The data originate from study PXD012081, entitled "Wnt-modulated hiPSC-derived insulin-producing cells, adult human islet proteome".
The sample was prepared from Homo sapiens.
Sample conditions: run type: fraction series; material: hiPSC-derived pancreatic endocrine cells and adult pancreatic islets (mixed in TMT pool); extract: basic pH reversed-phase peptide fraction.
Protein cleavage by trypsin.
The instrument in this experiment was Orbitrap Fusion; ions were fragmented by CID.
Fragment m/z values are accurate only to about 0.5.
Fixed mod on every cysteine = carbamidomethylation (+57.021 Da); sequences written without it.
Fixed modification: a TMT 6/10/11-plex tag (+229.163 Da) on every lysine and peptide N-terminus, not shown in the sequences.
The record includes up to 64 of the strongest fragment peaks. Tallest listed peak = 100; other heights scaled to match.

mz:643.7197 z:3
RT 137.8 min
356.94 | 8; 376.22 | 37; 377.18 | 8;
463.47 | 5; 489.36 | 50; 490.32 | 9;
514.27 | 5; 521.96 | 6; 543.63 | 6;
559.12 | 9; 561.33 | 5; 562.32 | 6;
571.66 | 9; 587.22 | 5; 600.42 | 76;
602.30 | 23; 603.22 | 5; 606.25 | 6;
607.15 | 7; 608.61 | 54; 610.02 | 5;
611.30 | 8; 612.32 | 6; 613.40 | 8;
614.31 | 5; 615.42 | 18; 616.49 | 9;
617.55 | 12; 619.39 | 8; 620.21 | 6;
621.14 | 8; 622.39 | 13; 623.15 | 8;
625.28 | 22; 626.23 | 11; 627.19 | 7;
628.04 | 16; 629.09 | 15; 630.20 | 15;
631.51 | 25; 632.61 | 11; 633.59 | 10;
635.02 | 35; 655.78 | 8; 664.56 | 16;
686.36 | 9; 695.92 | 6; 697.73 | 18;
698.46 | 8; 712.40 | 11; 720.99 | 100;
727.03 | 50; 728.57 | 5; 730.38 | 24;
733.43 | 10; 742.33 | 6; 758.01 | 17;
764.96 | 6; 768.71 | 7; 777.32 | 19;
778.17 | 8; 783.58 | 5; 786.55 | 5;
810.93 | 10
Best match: TEIINDGNIQILK
P(correct): 90%
PTMs: only the fixed ones
Mass error: +1.3 ppm
Share of listed intensity explained: 40%
Bonds covered: 5 of 12
Protein match: KATNB1-like protein 1 (KATNBL1, Q9H079)
Location: 257-269
Taxon: Homo sapiens
Measured neutral mass: 1928.137 Da
Residues the ladder does not order: T1-I4, N5-I9
Fragment matches: 376.22 (y1+), 377.18 (y1+ M+1), 489.36 (y2+), 490.32 (y2+ M+1), 600.42 (b9++), 602.30 (y3+), 603.22 (y3+ M+1), 622.39 (y9++), 664.56 (b10++), 686.36 (b4+), 720.99 (b11++), 730.38 (y4+), 777.32 (b12++)